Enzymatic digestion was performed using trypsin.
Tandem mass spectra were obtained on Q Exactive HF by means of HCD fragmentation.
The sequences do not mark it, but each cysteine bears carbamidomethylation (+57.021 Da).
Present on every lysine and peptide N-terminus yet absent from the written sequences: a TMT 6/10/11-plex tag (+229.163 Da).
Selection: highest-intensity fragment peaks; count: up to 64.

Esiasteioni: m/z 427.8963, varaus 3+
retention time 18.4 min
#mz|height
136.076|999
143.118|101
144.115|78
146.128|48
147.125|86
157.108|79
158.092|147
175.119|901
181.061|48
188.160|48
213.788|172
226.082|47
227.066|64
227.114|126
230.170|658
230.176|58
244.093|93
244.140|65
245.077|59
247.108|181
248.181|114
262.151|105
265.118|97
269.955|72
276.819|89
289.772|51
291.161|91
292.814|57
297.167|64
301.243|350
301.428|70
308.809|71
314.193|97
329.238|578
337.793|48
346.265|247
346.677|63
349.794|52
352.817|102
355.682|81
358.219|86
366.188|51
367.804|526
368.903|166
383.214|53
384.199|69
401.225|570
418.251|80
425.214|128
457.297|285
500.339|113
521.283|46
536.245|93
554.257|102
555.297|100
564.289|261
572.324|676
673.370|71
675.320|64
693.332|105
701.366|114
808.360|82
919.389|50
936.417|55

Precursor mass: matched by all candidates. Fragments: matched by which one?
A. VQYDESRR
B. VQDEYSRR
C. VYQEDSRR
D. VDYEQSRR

Choice B (VQDEYSRR). b and y ions matched in the spectrum: 4 for A, 8 for B, 3 for C and 3 for D.

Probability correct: 0.99
Labelled peaks:
- y1 +R, 175.119
- y3 +SR, 418.251
- y4^2 +Y, 291.161
- y5^2 +E, 355.682
- b1 +V, 329.238
- b2 +Q, 457.297
- b3 +D, 572.324
- b4 +E, 701.366
- y1-H2O, 157.108
- y1-NH3, 158.092
- y2-NH3, 314.193
- y3-NH3, 401.225
- y4-NH3, 564.289
- y5-NH3, 693.332
- y5-H2O^2, 346.677
- y6-NH3, 808.360
- y7-NH3, 936.417
- b3-NH3, 555.297
- a1, 301.243
- a4, 673.370
- internal DE-H2O, 227.066
- internal QD, 244.093
- internal SR, 244.140
- internal DE, 245.077
- internal EYSR, 536.245
- immonium Y, 136.076
- cleaved tag, 230.170